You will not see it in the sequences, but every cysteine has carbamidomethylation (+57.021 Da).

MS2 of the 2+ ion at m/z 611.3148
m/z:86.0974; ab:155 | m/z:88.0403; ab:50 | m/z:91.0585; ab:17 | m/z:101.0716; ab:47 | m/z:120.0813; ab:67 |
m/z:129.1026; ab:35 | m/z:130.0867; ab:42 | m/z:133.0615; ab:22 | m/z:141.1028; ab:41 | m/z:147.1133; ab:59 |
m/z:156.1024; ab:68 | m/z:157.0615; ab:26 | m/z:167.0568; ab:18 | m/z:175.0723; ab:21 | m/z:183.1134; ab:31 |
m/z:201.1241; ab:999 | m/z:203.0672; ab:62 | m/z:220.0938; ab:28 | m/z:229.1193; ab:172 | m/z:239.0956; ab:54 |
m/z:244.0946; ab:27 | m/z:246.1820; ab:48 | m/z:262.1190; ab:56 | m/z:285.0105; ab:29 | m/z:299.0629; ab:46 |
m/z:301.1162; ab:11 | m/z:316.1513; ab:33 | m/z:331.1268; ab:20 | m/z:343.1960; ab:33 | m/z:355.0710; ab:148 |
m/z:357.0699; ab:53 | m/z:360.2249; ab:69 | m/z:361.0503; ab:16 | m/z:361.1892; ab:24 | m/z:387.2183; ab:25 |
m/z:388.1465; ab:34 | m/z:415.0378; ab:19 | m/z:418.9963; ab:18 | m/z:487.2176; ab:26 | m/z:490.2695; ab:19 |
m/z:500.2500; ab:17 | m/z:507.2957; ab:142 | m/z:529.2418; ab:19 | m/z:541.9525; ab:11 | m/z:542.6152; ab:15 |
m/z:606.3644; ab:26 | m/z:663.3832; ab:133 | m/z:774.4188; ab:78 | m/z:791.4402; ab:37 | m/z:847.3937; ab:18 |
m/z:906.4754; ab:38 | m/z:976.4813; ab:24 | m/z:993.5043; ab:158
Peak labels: 86.0974 immonium L/I, 88.0403 a1, 101.0716 immonium Q, 120.0813 immonium F, 129.1026 y1-18, 130.0867 y1-17, 147.1133 y1, 175.0723 internal SD-28, 201.1241 a2, 203.0672 internal SD, 229.1193 b2, 244.0946 internal DQ, 246.1820 y2, 262.1190 internal FN, 301.1162 internal DQG, 316.1513 b3, 331.1268 internal SDQ, 343.1960 y3-17, 360.2249 y3, 361.1892 internal VFN, 388.1465 internal SDQG, 490.2695 y4-17, 507.2957 y4, 606.3644 y5, 663.3832 y6, 774.4188 y7-17, 791.4402 y7, 906.4754 y8, 976.4813 y9-17, 993.5043 y9
Putative peptide: DISDQGVFNVK, probability 0.99
Formula: C53H84N14O19
Mass error: +9.3 ppm
Share of listed intensity explained: 78%
Bond coverage: 9 of 10
Species: Dictyostelium discoideum
Order not fixed by the main ion series: D1-I2

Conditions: Species sampled: Dictyostelium discoideum. The study identifies the PripA-TbcrA complex acting as a Rab GAP cascade during macropinosome maturation in Dictyostelium. Proteins bound to PripA-GFP were pulled down with anti-GFP beads, separated by SDS-PAGE, and each lane was cut into three slices for LC-MS/MS. Proteolytic enzyme: trypsin. Spectra were acquired by HCD fragmentation; the instrument was Q Exactive.